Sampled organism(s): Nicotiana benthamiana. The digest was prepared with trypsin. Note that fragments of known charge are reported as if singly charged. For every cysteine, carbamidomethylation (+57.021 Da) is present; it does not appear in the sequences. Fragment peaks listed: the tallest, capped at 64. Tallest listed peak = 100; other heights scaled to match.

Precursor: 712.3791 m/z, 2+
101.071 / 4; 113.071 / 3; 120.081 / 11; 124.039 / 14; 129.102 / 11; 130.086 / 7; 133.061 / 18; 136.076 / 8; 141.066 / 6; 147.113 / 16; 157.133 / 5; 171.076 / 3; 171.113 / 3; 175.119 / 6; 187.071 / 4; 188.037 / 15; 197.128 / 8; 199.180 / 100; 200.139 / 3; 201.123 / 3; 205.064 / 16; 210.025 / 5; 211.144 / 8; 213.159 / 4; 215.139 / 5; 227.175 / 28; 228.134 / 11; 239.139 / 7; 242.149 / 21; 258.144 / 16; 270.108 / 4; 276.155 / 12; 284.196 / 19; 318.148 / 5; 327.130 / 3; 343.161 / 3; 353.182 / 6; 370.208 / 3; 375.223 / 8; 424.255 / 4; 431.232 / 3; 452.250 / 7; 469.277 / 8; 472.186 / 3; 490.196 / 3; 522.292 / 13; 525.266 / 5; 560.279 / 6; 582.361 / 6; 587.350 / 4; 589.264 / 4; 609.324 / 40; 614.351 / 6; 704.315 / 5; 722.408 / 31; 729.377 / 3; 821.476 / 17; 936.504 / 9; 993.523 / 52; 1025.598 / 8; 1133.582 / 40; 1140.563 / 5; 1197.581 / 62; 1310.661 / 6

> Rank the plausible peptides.
ILGM(ox)GDVLSFVEK (confidence 99%)

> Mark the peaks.
- 120.081: imm F
- 129.102: y1-H2O
- 130.086: y1-NH3
- 147.113: y1
- 171.113: int(LG)
- 199.180: a2
- 201.123: int(LS)
- 205.064: int(GM(ox))
- 213.159: int(VL)
- 227.175: b2
- 258.144: y2-H2O
- 276.155: y2
- 284.196: b3
- 318.148: int(LGM(ox))
- 375.223: y3
- 424.255: b5-CH4SO
- 431.232: b4
- 522.292: y4
- 609.324: y5
- 722.408: y6
- 821.476: y7
- 936.504: y8
- 993.523: y9
- 1133.582: y11-CH4SO
- 1140.563: y10
- 1197.581: y11
- 1310.661: y12

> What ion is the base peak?
m/z 199.180 is identified as a2, representing the first 2 residues (IL), charge 1+, minus CO.

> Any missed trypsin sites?
No site was missed.

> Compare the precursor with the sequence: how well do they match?
The mass error is +0.6 ppm, as the calculated m/z is 712.3787.